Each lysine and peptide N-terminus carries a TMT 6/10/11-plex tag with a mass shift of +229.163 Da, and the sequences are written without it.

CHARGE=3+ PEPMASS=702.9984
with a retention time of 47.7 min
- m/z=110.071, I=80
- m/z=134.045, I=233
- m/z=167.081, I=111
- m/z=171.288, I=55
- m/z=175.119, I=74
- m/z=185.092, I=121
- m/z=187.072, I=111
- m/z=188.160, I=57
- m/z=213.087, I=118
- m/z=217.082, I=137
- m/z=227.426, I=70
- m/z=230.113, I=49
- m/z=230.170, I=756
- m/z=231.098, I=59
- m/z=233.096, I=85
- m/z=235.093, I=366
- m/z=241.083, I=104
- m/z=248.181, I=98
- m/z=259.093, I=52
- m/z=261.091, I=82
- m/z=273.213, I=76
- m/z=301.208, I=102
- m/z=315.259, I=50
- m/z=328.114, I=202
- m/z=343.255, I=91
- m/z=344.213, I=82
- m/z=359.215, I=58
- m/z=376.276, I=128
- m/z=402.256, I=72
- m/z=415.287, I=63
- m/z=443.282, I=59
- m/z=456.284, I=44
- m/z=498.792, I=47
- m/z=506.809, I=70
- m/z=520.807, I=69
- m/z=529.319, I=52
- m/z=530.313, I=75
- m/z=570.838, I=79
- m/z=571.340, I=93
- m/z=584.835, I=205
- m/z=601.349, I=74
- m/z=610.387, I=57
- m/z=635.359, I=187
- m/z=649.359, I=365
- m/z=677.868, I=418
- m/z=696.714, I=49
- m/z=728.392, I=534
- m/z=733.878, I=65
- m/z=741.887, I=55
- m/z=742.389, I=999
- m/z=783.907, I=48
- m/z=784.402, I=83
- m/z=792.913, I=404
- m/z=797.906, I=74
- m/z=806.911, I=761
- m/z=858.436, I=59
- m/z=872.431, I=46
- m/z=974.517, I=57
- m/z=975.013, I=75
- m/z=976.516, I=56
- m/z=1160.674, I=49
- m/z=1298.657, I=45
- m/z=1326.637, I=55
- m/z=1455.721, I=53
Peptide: IQRPNTTQEGEEMETD [secure, 99%]
Calculated mass: 2105.9738 Da; Mass error: -0.2 ppm; Explained intensity: 58%; Protein: E3 ubiquitin-protein ligase HUWE1 (HUWE1, Q7Z6Z7); Protein positions: 479-494; Protein's organism: Homo sapiens; Measured neutral mass: 2105.973 Da; Order not fixed by the main ion series: Q2-T7
Fragment annotation: 134.045 y1+ | 187.072 int. EG | 213.087 int. ET-H2O | 217.082 y2-H2O+ | 230.113 int. TQ | 230.170 whole tag | 231.098 int. ET | 233.096 int. EM-CO | 235.093 y2+ | 241.083 int. EE-H2O | 259.093 int. EE | 261.091 int. EM | 315.259 a1+ | 343.255 b1+ | 520.807 b7++ | 584.835 b8++ | 610.387 b3-NH3+ | 649.359 b9++ | 677.868 b10++ | 733.878 b11-NH3++ | 742.389 b11++ | 797.906 b12-H2O++ | 806.911 b12++ | 872.431 b13++

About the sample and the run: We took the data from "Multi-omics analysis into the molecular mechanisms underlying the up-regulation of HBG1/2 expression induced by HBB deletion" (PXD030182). Taxon: Homo sapiens. Sample conditions: strain: HUDEP2; material: cells; mixed conditions: wild type and HBB knockout. Enzyme: trypsin. The spectra come from LTQ Orbitrap, and fragmentation was by HCD.